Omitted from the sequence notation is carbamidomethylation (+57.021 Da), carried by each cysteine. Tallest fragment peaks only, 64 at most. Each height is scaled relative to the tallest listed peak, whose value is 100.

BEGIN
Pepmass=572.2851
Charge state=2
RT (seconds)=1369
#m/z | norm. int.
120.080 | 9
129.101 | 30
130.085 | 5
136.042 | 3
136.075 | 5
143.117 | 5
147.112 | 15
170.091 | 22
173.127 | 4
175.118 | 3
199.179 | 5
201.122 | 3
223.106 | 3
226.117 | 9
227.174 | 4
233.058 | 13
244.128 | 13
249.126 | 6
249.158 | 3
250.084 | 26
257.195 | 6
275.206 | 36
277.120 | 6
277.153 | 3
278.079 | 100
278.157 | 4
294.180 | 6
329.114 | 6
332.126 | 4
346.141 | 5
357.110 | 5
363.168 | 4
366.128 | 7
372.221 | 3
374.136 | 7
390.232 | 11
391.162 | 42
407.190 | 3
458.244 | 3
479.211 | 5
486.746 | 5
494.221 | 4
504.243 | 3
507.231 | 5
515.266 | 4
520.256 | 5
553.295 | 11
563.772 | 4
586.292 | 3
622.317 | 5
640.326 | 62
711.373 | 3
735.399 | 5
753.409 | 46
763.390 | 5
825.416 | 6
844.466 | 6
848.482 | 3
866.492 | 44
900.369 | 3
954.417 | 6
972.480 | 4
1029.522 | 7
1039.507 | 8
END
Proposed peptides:
1. NM[Dioxidation]LISYDKK (fairly high)
Explained intensity: 77%
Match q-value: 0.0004
From protein: Aldehyde dehydrogenase (Fjoh_2967, A5FFM7)
Protein positions: 488-496
Taxon: Flavobacterium johnsoniae
Neutral mass: 1142.556 Da
Residues the ladder does not order: none
Peak assignments: 278.08 [b2+]; 640.33 [y5+]; 753.41 [y6+]; 866.49 [y7+]; 391.16 [b3+]; 275.21 [y2+]; 129.10 [y1-H2O+]; 250.08 [a2+]; 147.11 [y1+]; 244.13 [int. DK]; 390.23 [y3+]; 553.30 [y4+]; 374.14 [b3-NH3+]; 366.13 [int. SYD]; 1029.52 [y8+]; 249.13 [int. M[Dioxidation]L-CO]; 277.12 [int. M[Dioxidation]L]; 257.20 [y2-H2O+]; 130.09 [y1-NH3+]; 136.08 [imm Y]; 199.18 [int. LI-CO]; 479.21 [int. ISYD]; 735.40 [y6-H2O+]; 622.32 [y5-H2O+]; 363.17 [a3+]; 563.77 [precursor-NH3++]; 173.13 [int. IS-CO]; 227.17 [int. LI]; 515.27 [y8++]; 494.22 [int. SYDK]; 407.19 [int. YDK]; 201.12 [int. IS]; 372.22 [y3-H2O+]; 277.15 [y4++]; 848.48 [y7-H2O+]; 504.24 [b4+]

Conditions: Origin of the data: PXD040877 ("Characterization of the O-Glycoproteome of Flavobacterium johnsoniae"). Taxon: Flavobacterium johnsoniae UW101. Sample conditions: strain: UW101; material: soluble fraction; extract: SDS-PAGE gel bands, trypsin digest. The digestion used trypsin. The mass spectrometer used for acquisition was Orbitrap Fusion Lumos.